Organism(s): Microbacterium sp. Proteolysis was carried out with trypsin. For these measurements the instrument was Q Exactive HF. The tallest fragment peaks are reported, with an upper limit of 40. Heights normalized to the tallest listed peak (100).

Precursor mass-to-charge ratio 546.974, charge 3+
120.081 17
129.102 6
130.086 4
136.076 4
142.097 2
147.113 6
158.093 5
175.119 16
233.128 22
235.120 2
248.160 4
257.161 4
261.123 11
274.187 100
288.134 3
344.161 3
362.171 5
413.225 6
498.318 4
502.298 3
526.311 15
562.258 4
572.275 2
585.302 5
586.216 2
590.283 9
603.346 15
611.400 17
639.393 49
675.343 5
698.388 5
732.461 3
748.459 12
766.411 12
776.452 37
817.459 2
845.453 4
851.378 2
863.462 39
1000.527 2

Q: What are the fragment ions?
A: {"y1": 175.12, "y2": 274.19, "y4": 502.30, "y5": 603.35, "y6": 766.41, "y7": 863.46, "y8": 1000.53, "b4": 413.23, "b5": 526.31, "b6": 639.39, "b7": 776.45, "y1-NH3": 158.09, "y2-NH3": 257.16, "y7-H2O": 845.45, "a5": 498.32, "a6": 611.40, "a7": 748.46, "PY-CO internal": 233.13, "HP internal": 235.12, "PY internal": 261.12, "PYT-H2O internal": 344.16, "PYT internal": 362.17, "PYTLD internal": 590.28, "Y immonium": 136.08}

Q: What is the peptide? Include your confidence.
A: RANAILHPYTLDVR
Est. probability: 0.99

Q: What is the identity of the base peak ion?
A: m/z: 274.187 | Ion: y2 | Description: the last 2 residues (VR), charge 1+

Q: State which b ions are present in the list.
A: b4, b5, b6 and b7.

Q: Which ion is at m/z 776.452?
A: m/z 776.452: b7, the first 7 residues (RANAILH), charge 1+.